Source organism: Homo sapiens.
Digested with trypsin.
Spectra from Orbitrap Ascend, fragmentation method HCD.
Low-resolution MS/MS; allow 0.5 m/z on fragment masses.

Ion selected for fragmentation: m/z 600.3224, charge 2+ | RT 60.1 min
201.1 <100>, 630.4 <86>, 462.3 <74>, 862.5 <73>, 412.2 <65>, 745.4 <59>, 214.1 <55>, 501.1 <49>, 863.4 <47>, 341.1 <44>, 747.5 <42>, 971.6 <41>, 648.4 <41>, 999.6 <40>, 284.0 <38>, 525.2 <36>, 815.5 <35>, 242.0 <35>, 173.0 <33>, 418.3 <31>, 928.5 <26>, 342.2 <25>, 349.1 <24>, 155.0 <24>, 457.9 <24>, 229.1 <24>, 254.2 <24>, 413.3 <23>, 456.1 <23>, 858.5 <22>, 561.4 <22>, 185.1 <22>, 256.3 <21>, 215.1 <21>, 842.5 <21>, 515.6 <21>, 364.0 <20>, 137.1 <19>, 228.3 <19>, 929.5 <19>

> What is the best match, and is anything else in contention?
AEALEDLVGFK(+8.01)
ID confidence: very high, 99%

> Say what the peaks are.
201.1 is b2+ | 999.6 is y9+ | 815.5 is y7+ | 173.0 is a2+ | 928.5 is y8+ | 155.0 is y1+ | 254.2 is b3-H2O+ | 137.1 is y1-H2O+ | 929.5 is y8+ isotope

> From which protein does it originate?
Proliferation marker protein Ki-67 (MKI67, P46013), residues 2431 to 2441.

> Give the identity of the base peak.
The signal at m/z 201.1 is annotated b2+: the first 2 residues (AE), charge 1+.